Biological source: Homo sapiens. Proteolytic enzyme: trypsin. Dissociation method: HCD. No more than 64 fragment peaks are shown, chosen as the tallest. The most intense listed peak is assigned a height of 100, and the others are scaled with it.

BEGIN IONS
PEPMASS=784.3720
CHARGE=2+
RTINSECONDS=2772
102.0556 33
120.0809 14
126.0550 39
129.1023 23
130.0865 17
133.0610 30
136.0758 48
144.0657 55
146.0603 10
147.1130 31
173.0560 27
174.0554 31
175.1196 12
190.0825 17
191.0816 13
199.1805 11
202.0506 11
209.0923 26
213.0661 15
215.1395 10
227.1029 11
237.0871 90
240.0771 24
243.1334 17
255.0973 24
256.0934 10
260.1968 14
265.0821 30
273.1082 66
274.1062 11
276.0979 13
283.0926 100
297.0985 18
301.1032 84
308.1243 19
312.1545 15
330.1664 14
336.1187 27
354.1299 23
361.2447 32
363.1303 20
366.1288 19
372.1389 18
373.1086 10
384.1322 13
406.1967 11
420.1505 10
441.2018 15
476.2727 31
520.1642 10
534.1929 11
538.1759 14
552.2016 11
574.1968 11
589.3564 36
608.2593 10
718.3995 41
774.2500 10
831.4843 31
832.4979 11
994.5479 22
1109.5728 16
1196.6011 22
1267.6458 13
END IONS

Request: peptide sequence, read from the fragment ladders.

In neutral form, the 2+ precursor at m/z 784.3720 has a mass of 1566.729 Da.

y series, C-terminal end first, starting from the mass of water plus a proton (19.018):
y1 147.1130: +128.0952 = K
y2 260.1968: +113.0838 = L/I
y3 361.2447: +101.0479 = T
y4 476.2727: +115.0280 = D
y5 589.3564: +113.0837 = L/I
y6 718.3995: +129.0431 = E
y7 831.4843: +113.0848 = L/I
y8 994.5479: +163.0636 = Y
y9 1109.5728: +115.0249 = D
y10 1196.6011: +87.0283 = S
y11 1267.6458: +71.0447 = A
Subtracting the last y ion from MH+: 300.09 = a gap, not read here

Stepping through the b ions from the N-terminus, beginning from a proton (1.007):
b(n) 301.1032: +300.0959 = a gap, not read here
b(n) 372.1389: +71.0357 = A
b(n) 574.1968: +202.0579 = tentatively A + M, or D + S, order unknown

Sequence with mass gaps: <300.0959>ASDYLELDTLK. I and L are not distinguished.

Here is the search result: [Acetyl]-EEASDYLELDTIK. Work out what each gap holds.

300.0959 = [Acetyl]-EE (calculated 300.096)
Whole peptide: calculated 1566.730 Da, measured 1566.729.

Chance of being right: 99%
What each peak is:
283.0926: b2-H2O
301.1032: b2
273.1082: a2
144.0657: a1
136.0758: Y immonium
718.3995: y6
589.3564: y5
102.0556: E immonium
361.2447: y3
476.2727: y4
831.4843: y7
147.1130: y1
129.1023: y1-H2O
354.1299: b3-H2O
994.5479: y8
1196.6011: y10
366.1288: int(SDY)
372.1389: b3
243.1334: int(LE)
130.0865: y1-NH3
1109.5728: y9
312.1545: int(LDT-H2O)
330.1664: int(LDT)
260.1968: y2
1267.6458: y11
274.1062: int(ASD)
406.1967: int(YLE)
574.1968: b5
215.1395: int(TI)
256.0934: int(ASD-H2O)